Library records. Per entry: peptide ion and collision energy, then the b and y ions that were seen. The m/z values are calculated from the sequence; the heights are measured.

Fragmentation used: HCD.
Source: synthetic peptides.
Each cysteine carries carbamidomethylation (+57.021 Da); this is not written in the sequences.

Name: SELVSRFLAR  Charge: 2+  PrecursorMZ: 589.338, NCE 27
{175.1190, 40} "y1", {217.0819, 26} "b2", {246.1561, 5} "y2", {330.1660, 25} "b3", {331.7085, 2} "y5 2+",
{424.7587, 4} "y7 2+", {429.2344, 6} "b4", {481.3007, 100} "y8 2+", {506.3085, 10} "y4", {545.8220, 3} "y9 2+",
{672.3675, 6} "b6", {749.4417, 3} "y6", {932.5200, 9} "b8", {1003.5571, 33} "b9"

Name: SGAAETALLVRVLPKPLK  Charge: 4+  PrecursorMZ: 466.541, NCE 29
{145.0608, 50} "b2", {147.1128, 5} "y1", {216.0979, 33} "b3", {260.1969, 1} "y2", {287.1350, 7} "b4",
{291.7023, 3} "y5 2+", {357.2496, 25} "y3", {388.2727, 2} "y10 3+", {416.1776, 3} "b5", {425.9673, 8} "y11 3+",
{449.6464, 5} "y12 3+", {475.8291, 4} "y8 2+", {483.3289, 11} "y13 3+", {485.3446, 1} "y4", {517.2253, 3} "b6",
{525.3633, 22} "y9 2+", {526.3431, 6} "y14 3+", {535.3036, 2} "b11 2+", {550.0222, 11} "y15 3+", {573.7012, 3} "y16 3+",
{581.9053, 54} "y10 2+", {582.3973, 56} "y5", {588.2624, 3} "b7", {638.4474, 58} "y11 2+", {673.9659, 50} "y12 2+",
{695.4814, 3} "y6", {701.3464, 1} "b8", {724.4898, 100} "y13 2+", {789.0110, 44} "y14 2+", {794.5499, 2} "y7",
{824.5297, 18} "y15 2+"

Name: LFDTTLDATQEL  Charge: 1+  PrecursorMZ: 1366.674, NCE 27
{132.1019, 3} "y1", {261.1598, 5} "b2", {376.1867, 19} "b3", {389.2031, 17} "y3", {477.2344, 25} "b4",
{490.2508, 15} "y4", {561.2878, 7} "y5", {578.2820, 51} "b5", {676.3148, 19} "y6", {691.3661, 56} "b6",
{789.3989, 29} "y7", {806.3931, 100} "b7", {877.4302, 92} "b8", {890.4465, 11} "y8", {978.4778, 59} "b9",
{991.4942, 7} "y9", {1106.5211, 39} "y10", {1235.5790, 82} "b11"

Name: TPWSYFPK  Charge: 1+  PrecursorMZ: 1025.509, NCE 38
{147.1128, 25} "y1", {199.1077, 33} "b2", {244.1656, 100} "y2", {385.1870, 30} "b3", {391.2340, 24} "y3",
{472.2191, 35} "b4", {635.2824, 10} "b5", {641.3293, 7} "y5"

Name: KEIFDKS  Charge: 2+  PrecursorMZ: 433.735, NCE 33
{106.0499, 40} "y1", {234.1448, 100} "y2", {258.1448, 33} "b2", {349.1718, 67} "y3", {371.2289, 60} "b3",
{496.2402, 80} "y4", {518.2973, 33} "b4", {609.3243, 67} "y5", {633.3243, 87} "b5", {738.3668, 67} "y6",
{761.4192, 13} "b6"

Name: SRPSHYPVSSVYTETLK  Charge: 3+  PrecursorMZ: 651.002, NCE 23
{364.6774, 57} "b6 2+", {462.7379, 43} "b8 2+", {565.2841, 29} "b5", {612.3295, 100} "y11 2+", {693.8612, 14} "y12 2+",
{728.3475, 71} "b6", {754.3981, 29} "y6", {1027.5306, 43} "y9", {1223.6519, 29} "y11"

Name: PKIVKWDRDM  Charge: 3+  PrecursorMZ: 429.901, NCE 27
{150.0583, 5} "y1", {226.1550, 26} "b2", {283.7049, 14} "b5 2+", {339.2391, 17} "b3", {361.6500, 8} "y5 2+",
{376.7445, 9} "b6 2+", {421.1864, 12} "y3", {425.6974, 30} "y6 2+", {438.3075, 14} "b4", {475.2317, 17} "y7 2+",
{531.7737, 75} "y8 2+", {536.2133, 39} "y4", {566.4025, 5} "b5", {569.8220, 3} "b9 2+", {595.8212, 100} "y9 2+",
{722.2927, 74} "y5", {850.3876, 33} "y6", {949.4560, 19} "y7", {1062.5400, 2} "y8"

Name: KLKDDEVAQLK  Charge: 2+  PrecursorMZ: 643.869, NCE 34
{147.1128, 64} "y1", {242.1863, 31} "b2", {260.1969, 42} "y2", {388.2554, 16} "y3", {414.7267, 7} "b7 2+",
{450.2453, 7} "b8 2+", {459.2926, 38} "y4", {485.3082, 13} "b4", {514.2745, 9} "b9 2+", {523.2798, 53} "y9 2+",
{558.3610, 16} "y5", {579.8219, 13} "y10 2+", {600.3351, 11} "b5", {687.4036, 20} "y6", {729.3777, 13} "b6",
{802.4305, 33} "y7", {828.4462, 22} "b7", {899.4833, 56} "b8", {917.4575, 100} "y8", {1027.5419, 44} "b9",
{1045.5524, 100} "y9", {1140.6259, 16} "b10", {1158.6365, 56} "y10"

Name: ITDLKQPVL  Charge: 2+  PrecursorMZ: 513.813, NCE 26
{132.1019, 23} "y1", {215.1390, 73} "b2", {231.1703, 5} "y2", {328.2231, 17} "y3", {330.1660, 20} "b3",
{350.2054, 7} "b6 2+", {398.7318, 39} "b7 2+", {443.2500, 6} "b4", {448.2660, 17} "b8 2+", {456.2816, 17} "y4",
{457.2713, 6} "y8 2+", {571.3450, 7} "b5", {584.3766, 21} "y5", {697.4607, 18} "y6", {699.4036, 66} "b6",
{796.4564, 12} "b7", {812.4876, 100} "y7", {895.5247, 30} "b8", {913.5353, 67} "y8"

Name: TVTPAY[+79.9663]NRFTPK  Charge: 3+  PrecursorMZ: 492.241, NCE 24
{201.1234, 28} "b2", {244.1656, 7} "y2", {302.1711, 6} "b3", {492.2209, 7} "b8 2+", {538.7499, 4} "y8 2+",
{587.2762, 59} "y9 2+", {616.2790, 4} "b10 2+", {637.8001, 100} "y10 2+", {687.3343, 1} "y11 2+", {1076.4924, 1} "y8"